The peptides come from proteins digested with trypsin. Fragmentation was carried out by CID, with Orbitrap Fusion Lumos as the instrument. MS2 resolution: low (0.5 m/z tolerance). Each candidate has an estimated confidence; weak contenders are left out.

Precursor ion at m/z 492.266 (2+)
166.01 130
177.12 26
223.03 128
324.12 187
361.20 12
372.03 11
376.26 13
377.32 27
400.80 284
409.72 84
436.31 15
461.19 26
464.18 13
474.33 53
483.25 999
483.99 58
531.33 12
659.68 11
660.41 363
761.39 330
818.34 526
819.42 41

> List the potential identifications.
{"(tmt)-LSTETGF": 0.95}

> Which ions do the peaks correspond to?
166.01 is y1; 223.03 is y2; 324.12 is y3; 483.25 is precursor-H2O 2+; 483.99 is precursor-NH3 2+; 531.33 is b3; 660.41 is b4; 761.39 is b5; 818.34 is b6; 819.42 is b6 isotope

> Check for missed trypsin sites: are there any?
None present.

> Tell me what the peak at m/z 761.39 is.
The peak at m/z 761.39 is b5: the first 5 residues (LSTET), charge 1+.

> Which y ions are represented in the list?
y1, y2 and y3.

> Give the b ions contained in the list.
b3, b4, b5 and b6.